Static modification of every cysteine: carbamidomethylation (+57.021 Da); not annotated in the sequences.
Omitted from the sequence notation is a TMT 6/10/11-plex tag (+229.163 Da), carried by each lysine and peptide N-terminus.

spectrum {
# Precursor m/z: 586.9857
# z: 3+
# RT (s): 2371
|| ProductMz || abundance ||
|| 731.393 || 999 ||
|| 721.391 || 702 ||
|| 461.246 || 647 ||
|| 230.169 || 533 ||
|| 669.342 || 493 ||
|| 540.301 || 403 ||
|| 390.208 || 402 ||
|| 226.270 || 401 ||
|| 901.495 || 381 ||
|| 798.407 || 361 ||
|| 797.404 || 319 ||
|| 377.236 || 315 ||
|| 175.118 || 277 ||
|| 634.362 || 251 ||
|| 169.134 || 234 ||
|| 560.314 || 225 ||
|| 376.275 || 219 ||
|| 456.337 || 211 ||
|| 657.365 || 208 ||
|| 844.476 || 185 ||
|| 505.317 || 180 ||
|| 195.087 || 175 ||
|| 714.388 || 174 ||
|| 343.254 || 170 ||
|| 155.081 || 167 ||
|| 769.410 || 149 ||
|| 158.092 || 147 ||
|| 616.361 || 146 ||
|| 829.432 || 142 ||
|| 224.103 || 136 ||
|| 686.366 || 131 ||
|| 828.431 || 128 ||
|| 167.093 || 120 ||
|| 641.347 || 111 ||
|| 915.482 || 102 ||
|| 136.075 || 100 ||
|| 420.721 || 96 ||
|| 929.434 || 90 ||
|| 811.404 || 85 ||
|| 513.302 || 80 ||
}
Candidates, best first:
1. LLCDIGHSEEK | 0.99
Mods: only the fixed ones
Calculated monoisotopic mass: 1757.9388 Da
Precursor mass error: -2.0 ppm
Explained intensity: 40%
Bonds covered: 10 of 10
Protein: Rapamycin-insensitive companion of mTOR (RICTOR, Q6R327)
Precursor neutral mass: 1757.935 Da
Peaks accounted for:
m/z 376.28: y1+ +K
m/z 505.32: y2+ +E
m/z 634.36: y3+ +E
m/z 721.39: y4+ +S
m/z 915.48: y6+ +GH
m/z 343.25: b1+ +L
m/z 456.34: b2+ +L
m/z 616.36: b3+ +C
m/z 731.39: b4+ +D
m/z 844.48: b5+ +I
m/z 901.50: b6+ +G
m/z 420.72: y5-H2O++
m/z 230.17: cleaved tag

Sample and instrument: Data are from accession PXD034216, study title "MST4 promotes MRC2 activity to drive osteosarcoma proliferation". Species sampled: Homo sapiens. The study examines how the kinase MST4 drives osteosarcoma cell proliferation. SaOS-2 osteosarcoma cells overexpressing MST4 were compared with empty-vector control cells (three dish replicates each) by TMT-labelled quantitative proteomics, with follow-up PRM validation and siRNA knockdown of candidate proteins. Protease: trypsin. Data were collected with HCD fragmentation on Orbitrap Fusion.